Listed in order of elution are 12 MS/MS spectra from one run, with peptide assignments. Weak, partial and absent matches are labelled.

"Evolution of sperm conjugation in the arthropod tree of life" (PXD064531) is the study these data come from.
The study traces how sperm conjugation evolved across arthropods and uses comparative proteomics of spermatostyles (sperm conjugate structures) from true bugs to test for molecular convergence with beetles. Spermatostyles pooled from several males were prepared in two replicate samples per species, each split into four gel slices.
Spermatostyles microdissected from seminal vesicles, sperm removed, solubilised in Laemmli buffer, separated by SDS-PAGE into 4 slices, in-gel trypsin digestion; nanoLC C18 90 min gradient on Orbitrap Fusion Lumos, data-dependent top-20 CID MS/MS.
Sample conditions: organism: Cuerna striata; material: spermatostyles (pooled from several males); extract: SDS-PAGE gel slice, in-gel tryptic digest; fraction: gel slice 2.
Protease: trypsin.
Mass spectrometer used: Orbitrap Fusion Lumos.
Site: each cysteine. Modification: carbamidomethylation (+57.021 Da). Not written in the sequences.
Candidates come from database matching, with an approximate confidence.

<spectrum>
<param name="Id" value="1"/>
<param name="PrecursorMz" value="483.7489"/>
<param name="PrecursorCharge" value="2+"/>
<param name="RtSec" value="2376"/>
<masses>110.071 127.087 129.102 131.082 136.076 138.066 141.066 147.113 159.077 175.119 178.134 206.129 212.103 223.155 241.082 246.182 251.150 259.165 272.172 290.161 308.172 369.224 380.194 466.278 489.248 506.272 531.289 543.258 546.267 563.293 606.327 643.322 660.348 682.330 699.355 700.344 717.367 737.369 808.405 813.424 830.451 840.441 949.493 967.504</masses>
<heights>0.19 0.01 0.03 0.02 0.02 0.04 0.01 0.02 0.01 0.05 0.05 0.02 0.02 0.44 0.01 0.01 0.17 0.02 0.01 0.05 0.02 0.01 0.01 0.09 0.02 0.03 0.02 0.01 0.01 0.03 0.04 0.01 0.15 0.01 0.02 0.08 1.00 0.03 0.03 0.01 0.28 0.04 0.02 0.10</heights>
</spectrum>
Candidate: EEELPPPR, 90%
Elemental formula: C42H67N11O15
Precursor mass error: +1.5 ppm
Matched intensity: 5%
Interpreted peaks: {"175.12": "y1", "241.08": "b2-H2O", "272.17": "y2", "369.22": "y3", "466.28": "y4"}
Probable co-eluting peptide: HIGPGPAYR, 2+, precursor 484.26. Ions: b2 251.15, b3 308.17, y4 506.27, y5 563.29, y6 660.35, y7 717.37, y8 830.45

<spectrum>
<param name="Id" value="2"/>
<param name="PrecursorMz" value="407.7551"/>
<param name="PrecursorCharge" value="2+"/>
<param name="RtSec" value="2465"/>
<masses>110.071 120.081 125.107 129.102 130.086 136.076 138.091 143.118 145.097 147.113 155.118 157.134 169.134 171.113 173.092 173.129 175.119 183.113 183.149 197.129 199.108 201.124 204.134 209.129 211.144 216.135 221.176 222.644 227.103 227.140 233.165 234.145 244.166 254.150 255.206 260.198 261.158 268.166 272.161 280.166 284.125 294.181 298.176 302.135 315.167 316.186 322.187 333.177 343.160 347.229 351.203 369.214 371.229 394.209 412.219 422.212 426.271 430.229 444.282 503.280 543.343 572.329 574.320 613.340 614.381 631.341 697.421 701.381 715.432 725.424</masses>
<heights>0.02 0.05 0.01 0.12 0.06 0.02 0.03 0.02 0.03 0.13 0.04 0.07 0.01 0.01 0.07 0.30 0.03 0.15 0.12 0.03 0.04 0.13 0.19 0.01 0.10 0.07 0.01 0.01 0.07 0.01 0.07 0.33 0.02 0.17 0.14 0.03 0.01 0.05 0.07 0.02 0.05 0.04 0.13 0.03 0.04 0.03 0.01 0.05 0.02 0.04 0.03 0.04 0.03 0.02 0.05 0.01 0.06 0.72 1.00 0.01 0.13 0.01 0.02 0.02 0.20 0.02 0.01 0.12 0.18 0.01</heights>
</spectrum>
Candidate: VTAVPISK, 99%
Elemental formula: C37H67N9O11
Precursor mass error: -0.4 ppm
Matched intensity: 62%
Interpreted peaks: {"129.10": "y1-H2O", "130.09": "y1-NH3", "143.12": "internal AV-CO", "145.10": "internal TA-CO", "147.11": "y1", "169.13": "internal VP-CO", "171.11": "internal AV", "173.09": "internal TA", "173.13": "a2", "183.11": "b2-H2O", "183.15": "internal PI-CO", "197.13": "internal VP", "201.12": "b2", "211.14": "internal PI", "216.14": "y2-H2O", "222.64": "y4 2+", "234.15": "y2", "244.17": "a3", "254.15": "b3-H2O", "268.17": "internal AVP", "272.16": "b3", "280.17": "internal PIS-H2O", "298.18": "internal PIS", "347.23": "y3", "369.21": "internal TAVP", "371.23": "b4", "426.27": "y4-H2O", "444.28": "y4", "614.38": "y6", "697.42": "y7-H2O", "715.43": "y7"}

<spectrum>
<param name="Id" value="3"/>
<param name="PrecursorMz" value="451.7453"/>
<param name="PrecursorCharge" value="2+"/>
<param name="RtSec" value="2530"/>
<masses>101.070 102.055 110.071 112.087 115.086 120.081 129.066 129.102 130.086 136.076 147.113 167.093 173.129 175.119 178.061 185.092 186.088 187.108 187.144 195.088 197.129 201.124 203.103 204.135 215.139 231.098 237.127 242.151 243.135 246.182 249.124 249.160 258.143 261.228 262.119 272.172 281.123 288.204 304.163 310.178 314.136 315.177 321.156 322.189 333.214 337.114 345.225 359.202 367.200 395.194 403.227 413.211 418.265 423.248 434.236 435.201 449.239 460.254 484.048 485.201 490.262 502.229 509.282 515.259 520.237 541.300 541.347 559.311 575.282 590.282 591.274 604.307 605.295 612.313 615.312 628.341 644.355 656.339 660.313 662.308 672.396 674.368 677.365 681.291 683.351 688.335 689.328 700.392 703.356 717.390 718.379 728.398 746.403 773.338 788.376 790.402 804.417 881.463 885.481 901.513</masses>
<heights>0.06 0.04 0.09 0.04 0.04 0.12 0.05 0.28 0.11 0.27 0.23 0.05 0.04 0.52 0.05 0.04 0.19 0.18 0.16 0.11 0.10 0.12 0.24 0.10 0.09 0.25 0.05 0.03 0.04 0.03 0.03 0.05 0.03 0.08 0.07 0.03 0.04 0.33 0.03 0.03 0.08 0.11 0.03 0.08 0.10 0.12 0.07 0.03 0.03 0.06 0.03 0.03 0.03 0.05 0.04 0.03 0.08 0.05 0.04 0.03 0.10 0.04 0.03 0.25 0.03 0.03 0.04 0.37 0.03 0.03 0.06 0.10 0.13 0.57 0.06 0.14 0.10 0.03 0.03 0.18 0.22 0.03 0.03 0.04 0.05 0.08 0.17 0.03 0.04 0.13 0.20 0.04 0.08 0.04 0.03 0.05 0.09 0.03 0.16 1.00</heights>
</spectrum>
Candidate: TELPESVK, 99%
Elemental formula: C39H67N9O15
Precursor mass error: +0.4 ppm
Matched intensity: 18%
Interpreted peaks: {"102.06": "imm E", "129.10": "y1-H2O", "130.09": "y1-NH3", "147.11": "y1", "203.10": "a2", "231.10": "b2", "246.18": "y2", "333.21": "y3", "541.30": "y5-H2O", "559.31": "y5", "672.40": "y6"}

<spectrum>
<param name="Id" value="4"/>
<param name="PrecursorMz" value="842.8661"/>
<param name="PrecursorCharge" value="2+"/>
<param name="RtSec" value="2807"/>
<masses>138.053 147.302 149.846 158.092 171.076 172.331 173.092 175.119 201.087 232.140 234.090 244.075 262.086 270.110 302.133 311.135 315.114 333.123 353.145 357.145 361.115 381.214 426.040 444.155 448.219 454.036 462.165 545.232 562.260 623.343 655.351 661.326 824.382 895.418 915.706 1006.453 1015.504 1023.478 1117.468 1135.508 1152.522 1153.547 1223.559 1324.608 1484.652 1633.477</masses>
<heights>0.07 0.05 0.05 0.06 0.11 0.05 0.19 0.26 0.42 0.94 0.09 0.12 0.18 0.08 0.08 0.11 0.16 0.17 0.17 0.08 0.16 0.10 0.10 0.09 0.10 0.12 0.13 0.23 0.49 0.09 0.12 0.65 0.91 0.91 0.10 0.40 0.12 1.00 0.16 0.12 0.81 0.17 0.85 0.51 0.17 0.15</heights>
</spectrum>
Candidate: AECTAEQAYVNTDGR, 99%
Elemental formula: C67H105N21O28S
Precursor mass error: +1.1 ppm
Matched intensity: 82%
Interpreted peaks: {"158.09": "y1-NH3", "173.09": "a2", "175.12": "y1", "201.09": "b2", "232.14": "y2", "234.09": "internal CT-CO", "244.08": "internal CT-H2O", "262.09": "internal CT", "302.13": "internal TAE", "333.12": "a3", "361.12": "b3", "444.16": "b4-H2O", "448.22": "y4", "462.17": "b4", "545.23": "y5-NH3", "562.26": "y5", "661.33": "y6", "824.38": "y7", "895.42": "y8", "1006.45": "y9-NH3", "1023.48": "y9", "1135.51": "y10-NH3", "1152.52": "y10", "1223.56": "y11", "1324.61": "y12", "1484.65": "y13"}

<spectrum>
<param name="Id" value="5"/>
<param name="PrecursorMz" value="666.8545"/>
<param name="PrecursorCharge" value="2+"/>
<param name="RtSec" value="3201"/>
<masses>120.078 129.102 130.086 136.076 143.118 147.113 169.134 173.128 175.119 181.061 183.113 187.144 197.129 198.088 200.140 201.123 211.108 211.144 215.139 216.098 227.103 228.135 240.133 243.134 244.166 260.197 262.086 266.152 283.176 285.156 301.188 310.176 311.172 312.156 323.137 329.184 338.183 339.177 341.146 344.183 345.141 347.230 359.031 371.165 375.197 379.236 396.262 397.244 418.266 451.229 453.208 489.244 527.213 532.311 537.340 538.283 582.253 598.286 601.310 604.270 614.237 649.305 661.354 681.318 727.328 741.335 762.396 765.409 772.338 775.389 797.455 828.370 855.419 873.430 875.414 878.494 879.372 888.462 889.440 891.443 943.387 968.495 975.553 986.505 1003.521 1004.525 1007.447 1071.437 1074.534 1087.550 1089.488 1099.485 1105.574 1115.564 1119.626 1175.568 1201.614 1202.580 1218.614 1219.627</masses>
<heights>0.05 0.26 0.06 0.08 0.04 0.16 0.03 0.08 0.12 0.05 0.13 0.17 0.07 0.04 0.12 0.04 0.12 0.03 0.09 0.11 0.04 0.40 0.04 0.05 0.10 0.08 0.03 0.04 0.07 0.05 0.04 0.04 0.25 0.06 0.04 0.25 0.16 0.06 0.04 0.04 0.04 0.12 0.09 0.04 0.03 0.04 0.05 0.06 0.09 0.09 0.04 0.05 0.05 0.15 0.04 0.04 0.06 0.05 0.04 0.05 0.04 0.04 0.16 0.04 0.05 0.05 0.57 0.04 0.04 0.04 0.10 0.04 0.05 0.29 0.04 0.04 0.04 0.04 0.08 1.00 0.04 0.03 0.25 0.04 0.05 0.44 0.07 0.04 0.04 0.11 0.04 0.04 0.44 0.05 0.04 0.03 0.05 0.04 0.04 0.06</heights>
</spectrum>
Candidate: LNTLETENASLK, 99%
Elemental formula: C56H97N15O22
Precursor mass error: +0.9 ppm
Matched intensity: 63%
Interpreted peaks: {"129.10": "y1-H2O", "130.09": "y1-NH3", "147.11": "y1", "173.13": "internal SL-CO", "183.11": "internal SL-H2O", "187.14": "internal TL-CO", "197.13": "internal TL-H2O", "198.09": "internal NT-H2O", "200.14": "a2", "201.12": "internal SL", "211.11": "b2-NH3", "215.14": "internal TL", "216.10": "internal NT", "228.14": "b2", "243.13": "internal LE", "260.20": "y2", "301.19": "a3", "311.17": "b3-H2O", "312.16": "b3-NH3", "329.18": "b3", "344.18": "internal TLE", "345.14": "internal TEN", "347.23": "y3", "418.27": "y4", "532.31": "y5", "601.31": "y11-H2O 2+", "661.35": "y6", "762.40": "y7", "873.43": "y8-H2O", "891.44": "y8", "1004.53": "y9", "1105.57": "y10", "1201.61": "y11-H2O", "1219.63": "y11"}

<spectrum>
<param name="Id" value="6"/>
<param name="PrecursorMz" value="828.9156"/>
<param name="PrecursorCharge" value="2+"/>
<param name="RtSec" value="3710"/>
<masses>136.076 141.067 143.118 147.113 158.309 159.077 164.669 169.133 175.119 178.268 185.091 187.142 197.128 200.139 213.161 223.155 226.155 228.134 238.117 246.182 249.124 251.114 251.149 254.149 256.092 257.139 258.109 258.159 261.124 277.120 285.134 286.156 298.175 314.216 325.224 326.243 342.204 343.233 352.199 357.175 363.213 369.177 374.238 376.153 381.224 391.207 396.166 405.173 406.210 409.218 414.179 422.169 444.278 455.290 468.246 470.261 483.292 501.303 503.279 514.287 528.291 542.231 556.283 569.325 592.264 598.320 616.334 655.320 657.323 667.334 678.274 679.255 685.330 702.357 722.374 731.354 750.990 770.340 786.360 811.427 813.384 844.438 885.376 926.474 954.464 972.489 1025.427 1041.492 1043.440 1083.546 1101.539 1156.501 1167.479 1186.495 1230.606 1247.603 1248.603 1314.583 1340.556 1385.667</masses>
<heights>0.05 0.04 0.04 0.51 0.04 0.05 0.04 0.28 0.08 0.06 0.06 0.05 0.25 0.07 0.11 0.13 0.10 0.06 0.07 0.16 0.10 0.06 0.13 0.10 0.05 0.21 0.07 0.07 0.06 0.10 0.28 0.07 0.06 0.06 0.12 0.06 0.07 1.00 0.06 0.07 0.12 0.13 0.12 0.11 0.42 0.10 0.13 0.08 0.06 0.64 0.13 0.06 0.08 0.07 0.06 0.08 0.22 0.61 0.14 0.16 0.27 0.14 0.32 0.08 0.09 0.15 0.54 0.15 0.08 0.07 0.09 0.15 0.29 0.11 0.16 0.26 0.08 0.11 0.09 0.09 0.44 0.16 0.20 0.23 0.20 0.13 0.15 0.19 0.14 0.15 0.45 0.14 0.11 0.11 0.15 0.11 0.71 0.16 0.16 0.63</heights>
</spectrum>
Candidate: EADKISSLEQYAFR, 75%
Interpreted peaks: {"136.08": "imm Y", "175.12": "y1", "357.18": "b7-H2O 2+", "556.28": "y4", "731.35": "b7", "813.38": "y6", "844.44": "b8", "926.47": "y7", "1101.54": "b10"}

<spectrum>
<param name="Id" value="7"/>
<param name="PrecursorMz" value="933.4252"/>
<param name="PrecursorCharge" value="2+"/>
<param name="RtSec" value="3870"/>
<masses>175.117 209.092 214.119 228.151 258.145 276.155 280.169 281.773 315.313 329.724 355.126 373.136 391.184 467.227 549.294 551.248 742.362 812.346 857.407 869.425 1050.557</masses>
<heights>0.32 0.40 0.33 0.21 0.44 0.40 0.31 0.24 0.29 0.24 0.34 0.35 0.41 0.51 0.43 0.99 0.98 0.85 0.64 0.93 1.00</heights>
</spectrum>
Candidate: [-17.0265]-QPVNEEEVTDHTIDEK, 90%
Elemental formula: C78H120N20O33
Precursor mass error: +1.7 ppm
Matched intensity: 57%
Interpreted peaks: {"209.09": "b2", "214.12": "internal VN", "258.15": "y2-H2O", "276.16": "y2", "280.17": "a3", "355.13": "internal NEE-H2O", "373.14": "internal NEE", "391.18": "y3", "467.23": "internal DHTI", "551.25": "b5", "742.36": "y6", "857.41": "y7"}

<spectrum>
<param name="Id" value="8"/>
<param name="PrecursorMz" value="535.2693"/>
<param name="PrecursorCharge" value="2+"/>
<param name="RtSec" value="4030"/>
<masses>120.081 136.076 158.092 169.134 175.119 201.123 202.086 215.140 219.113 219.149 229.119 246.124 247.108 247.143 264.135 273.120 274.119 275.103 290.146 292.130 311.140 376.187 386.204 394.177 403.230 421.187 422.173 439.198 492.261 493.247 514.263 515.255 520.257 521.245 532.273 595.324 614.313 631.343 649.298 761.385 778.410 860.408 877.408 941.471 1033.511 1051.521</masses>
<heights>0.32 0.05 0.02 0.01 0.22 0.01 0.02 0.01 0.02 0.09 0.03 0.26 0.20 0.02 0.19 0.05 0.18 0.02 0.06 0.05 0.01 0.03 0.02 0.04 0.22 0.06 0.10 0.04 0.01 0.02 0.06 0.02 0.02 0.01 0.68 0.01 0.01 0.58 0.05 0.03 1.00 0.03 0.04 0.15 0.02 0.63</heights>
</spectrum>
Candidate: QYFVEIDR, 99%
Elemental formula: C49H72N12O15
Precursor mass error: +0.0 ppm
Matched intensity: 77%
Interpreted peaks: {"120.08": "imm F", "136.08": "imm Y", "158.09": "y1-NH3", "175.12": "y1", "201.12": "internal VE-CO", "219.15": "internal FV-CO", "229.12": "internal VE", "247.14": "internal FV", "264.14": "a2", "273.12": "y2-NH3", "274.12": "b2-H2O", "275.10": "b2-NH3", "290.15": "y2", "292.13": "b2", "311.14": "internal YF", "376.19": "internal FVE", "386.20": "y3-NH3", "403.23": "y3", "421.19": "b3-H2O", "422.17": "b3-NH3", "439.20": "b3", "514.26": "y4-H2O", "520.26": "b4-H2O", "521.25": "b4-NH3", "532.27": "y4", "614.31": "y5-NH3", "631.34": "y5", "649.30": "b5-H2O", "761.39": "y6-NH3", "778.41": "y6", "877.41": "b7-H2O", "941.47": "y7"}

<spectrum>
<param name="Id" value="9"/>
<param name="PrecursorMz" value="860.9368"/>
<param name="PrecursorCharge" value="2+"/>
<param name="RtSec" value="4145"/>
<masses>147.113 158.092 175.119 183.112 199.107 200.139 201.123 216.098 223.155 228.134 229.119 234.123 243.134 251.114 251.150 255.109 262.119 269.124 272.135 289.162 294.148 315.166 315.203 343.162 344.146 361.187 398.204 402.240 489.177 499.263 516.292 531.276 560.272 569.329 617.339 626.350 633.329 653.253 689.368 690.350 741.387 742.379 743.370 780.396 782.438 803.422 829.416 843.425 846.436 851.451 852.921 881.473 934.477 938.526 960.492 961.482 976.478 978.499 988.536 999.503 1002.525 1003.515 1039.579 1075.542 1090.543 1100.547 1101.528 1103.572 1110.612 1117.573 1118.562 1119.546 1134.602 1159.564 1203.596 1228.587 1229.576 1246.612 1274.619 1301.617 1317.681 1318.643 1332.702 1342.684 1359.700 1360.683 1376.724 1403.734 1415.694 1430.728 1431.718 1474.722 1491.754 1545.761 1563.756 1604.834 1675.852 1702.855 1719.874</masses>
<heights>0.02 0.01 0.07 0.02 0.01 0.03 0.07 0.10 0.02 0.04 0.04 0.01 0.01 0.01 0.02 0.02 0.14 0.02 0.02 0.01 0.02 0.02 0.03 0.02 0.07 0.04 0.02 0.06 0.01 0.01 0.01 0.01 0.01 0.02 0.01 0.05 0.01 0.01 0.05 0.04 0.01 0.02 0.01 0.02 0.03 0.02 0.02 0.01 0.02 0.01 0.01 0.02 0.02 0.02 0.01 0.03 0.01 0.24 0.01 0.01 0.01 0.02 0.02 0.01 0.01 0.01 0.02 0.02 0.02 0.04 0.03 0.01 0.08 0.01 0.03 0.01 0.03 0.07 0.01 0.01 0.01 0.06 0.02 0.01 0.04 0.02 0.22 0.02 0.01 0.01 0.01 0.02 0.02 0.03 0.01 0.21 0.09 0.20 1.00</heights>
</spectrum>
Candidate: SQVTMATGVGVGPELM[+15.9949]K, 90%
Elemental formula: C72H125N19O25S2
Precursor mass error: +3.2 ppm
Matched intensity: 10%
Interpreted peaks: {"147.11": "y1", "216.10": "b2", "294.15": "y2", "315.17": "b3", "398.20": "b4-H2O", "569.33": "y5-CH4SO", "626.35": "y6-CH4SO", "633.33": "y5", "690.35": "y6", "782.44": "y8-CH4SO", "829.42": "y8-NH3", "846.44": "y8", "938.53": "y10-CH4SO", "1002.53": "y10", "1039.58": "y11-CH4SO", "1103.57": "y11", "1110.61": "y12-CH4SO"}

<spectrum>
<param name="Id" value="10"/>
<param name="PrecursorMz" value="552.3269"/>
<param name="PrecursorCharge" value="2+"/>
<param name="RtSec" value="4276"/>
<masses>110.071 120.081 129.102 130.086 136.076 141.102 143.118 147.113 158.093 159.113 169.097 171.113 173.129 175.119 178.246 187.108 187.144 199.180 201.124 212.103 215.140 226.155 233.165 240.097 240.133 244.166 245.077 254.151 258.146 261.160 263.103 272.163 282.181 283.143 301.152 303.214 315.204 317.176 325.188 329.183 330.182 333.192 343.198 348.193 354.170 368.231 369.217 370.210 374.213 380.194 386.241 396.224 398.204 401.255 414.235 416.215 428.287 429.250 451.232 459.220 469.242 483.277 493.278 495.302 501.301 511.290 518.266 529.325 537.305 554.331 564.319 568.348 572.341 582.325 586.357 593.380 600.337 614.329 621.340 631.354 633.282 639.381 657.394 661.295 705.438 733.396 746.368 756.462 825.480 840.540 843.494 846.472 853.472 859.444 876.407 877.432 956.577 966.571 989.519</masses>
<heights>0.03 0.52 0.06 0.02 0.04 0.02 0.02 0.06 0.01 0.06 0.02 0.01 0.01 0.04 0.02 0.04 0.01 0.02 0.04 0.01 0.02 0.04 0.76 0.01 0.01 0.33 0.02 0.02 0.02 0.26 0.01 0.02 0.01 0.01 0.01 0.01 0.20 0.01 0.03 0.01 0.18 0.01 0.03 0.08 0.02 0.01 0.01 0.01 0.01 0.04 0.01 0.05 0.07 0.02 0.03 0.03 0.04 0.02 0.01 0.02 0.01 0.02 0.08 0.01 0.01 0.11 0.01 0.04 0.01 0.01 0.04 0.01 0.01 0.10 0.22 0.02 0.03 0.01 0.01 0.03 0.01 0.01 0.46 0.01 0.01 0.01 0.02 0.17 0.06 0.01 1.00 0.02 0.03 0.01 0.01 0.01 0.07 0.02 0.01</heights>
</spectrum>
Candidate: FLSVAGTIAPK, 99%
Elemental formula: C52H86N12O14
Precursor mass error: +0.5 ppm
Matched intensity: 78%
Interpreted peaks: {"120.08": "imm F", "129.10": "y1-H2O", "130.09": "y1-NH3", "141.10": "internal AP-CO", "143.12": "internal VA-CO", "147.11": "y1", "159.11": "internal SV-CO", "169.10": "internal AP", "171.11": "internal VA", "173.13": "internal LS-CO", "187.11": "internal SV", "187.14": "internal TI-CO", "201.12": "internal LS", "215.14": "internal TI", "226.16": "y2-H2O", "233.17": "a2", "240.13": "internal SVA-H2O", "244.17": "y2", "254.15": "internal GTI-H2O", "258.15": "internal SVA", "261.16": "b2", "272.16": "internal GTI", "282.18": "internal IAP", "315.20": "y3", "329.18": "internal VAGT", "330.18": "b3-H2O", "343.20": "internal AGTI", "348.19": "b3", "428.29": "y4", "429.25": "b4-H2O", "568.35": "y6-H2O", "586.36": "y6", "639.38": "y7-H2O", "657.39": "y7", "756.46": "y8", "825.48": "y9-H2O", "843.49": "y9", "956.58": "y10"}

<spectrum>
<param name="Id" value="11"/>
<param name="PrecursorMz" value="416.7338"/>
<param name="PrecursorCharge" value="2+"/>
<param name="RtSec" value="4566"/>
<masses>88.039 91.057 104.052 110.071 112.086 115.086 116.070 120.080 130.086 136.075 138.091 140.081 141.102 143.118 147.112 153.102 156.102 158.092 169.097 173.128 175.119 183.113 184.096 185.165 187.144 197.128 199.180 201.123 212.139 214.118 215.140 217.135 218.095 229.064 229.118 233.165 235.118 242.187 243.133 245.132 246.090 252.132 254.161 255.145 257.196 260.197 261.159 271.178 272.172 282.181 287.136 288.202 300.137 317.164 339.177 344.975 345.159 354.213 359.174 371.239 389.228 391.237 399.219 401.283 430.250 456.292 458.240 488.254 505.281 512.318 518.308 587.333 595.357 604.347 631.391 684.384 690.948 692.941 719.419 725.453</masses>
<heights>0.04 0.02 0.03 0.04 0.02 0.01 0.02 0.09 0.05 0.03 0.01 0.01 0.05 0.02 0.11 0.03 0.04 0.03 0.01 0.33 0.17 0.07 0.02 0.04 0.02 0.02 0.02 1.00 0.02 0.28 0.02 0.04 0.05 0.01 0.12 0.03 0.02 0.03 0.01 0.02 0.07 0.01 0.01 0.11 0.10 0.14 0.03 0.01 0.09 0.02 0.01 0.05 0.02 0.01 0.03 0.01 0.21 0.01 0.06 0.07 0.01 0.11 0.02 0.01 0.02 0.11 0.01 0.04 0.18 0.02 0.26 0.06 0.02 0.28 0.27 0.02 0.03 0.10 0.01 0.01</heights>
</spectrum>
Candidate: DLVNMLK, 95%
Elemental formula: C36H65N9O11S
Precursor mass error: +0.7 ppm
Matched intensity: 43%
Interpreted peaks: {"88.04": "a1", "104.05": "imm M", "130.09": "y1-NH3", "147.11": "y1", "201.12": "a2", "229.12": "b2", "242.19": "y2-H2O", "260.20": "y2", "345.16": "internal VNM", "359.17": "internal NML", "391.24": "y3", "458.24": "internal LVNM", "488.25": "y4-NH3", "505.28": "y4", "604.35": "y5"}

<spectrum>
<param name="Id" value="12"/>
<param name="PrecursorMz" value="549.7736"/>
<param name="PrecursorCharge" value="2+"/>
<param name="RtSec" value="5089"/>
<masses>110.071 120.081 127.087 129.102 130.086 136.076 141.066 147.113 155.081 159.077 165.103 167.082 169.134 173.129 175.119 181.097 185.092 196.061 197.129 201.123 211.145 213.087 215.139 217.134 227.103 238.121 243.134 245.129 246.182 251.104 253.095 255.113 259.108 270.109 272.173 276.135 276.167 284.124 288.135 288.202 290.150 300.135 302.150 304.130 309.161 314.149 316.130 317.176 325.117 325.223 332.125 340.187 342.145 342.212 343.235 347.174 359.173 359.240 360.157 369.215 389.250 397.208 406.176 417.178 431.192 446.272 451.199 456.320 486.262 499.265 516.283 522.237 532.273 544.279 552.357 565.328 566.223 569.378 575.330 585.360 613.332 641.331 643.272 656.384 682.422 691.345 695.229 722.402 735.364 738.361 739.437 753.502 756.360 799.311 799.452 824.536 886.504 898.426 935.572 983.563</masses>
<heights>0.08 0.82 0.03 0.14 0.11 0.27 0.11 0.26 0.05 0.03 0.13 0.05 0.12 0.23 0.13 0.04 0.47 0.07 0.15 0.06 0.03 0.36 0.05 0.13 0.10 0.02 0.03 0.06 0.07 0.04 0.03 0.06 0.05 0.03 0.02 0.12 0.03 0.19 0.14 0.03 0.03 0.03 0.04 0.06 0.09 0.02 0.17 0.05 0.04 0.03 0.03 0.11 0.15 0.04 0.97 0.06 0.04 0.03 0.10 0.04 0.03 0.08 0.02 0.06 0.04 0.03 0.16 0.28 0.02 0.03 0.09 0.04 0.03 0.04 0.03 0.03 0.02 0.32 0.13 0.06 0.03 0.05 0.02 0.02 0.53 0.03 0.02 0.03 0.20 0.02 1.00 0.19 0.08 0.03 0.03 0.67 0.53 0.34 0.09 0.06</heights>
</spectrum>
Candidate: SLYCWLTR, 90%
Elemental formula: C50H75N13O13S
Precursor mass error: -0.1 ppm
Matched intensity: 11%
Interpreted peaks: {"136.08": "imm Y", "173.13": "a2", "175.12": "y1", "201.12": "b2", "276.17": "y2", "389.25": "y3", "575.33": "y4", "735.36": "y5", "898.43": "y6"}